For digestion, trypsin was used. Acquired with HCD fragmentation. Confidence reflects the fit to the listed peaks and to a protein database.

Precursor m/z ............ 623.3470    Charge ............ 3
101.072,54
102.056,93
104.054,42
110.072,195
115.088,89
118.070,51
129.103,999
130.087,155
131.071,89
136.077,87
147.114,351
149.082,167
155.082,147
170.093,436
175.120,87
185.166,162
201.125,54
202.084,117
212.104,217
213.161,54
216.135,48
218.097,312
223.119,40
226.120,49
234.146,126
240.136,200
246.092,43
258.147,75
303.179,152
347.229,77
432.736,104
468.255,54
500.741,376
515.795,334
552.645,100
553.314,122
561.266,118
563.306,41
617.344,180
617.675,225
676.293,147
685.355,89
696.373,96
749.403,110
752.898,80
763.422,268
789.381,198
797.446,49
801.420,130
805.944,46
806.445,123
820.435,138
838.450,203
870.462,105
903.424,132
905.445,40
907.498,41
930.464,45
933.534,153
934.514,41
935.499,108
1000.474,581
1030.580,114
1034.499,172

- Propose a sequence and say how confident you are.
  * EKIKSDHPGISITDLSK, almost certain

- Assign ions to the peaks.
  129.103 y1-H2O | 147.114 y1 | 515.795 y10(2+) | 763.422 y7 | 617.675 precursor-NH3(3+) | 838.450 b7 | 240.136 b2-H2O | 110.072 imm H | 617.344 precursor-H2O(3+) | 130.087 y1-NH3 | 933.534 y9 | 820.435 b7-H2O | 234.146 y2 | 553.314 b10(2+) | 1030.580 y10 | 749.403 y14(2+) | 935.499 b8 | 102.056 a1 | 685.355 y13(2+) | 752.898 b14-NH3(2+) | 347.229 y3 | 258.147 b2 | 468.255 b8(2+) | 216.135 y2-H2O | 805.944 y15(2+) | 934.514 precursor(2+) | 563.306 y5 | 907.498 a8 | 223.119 y4-NH3(2+)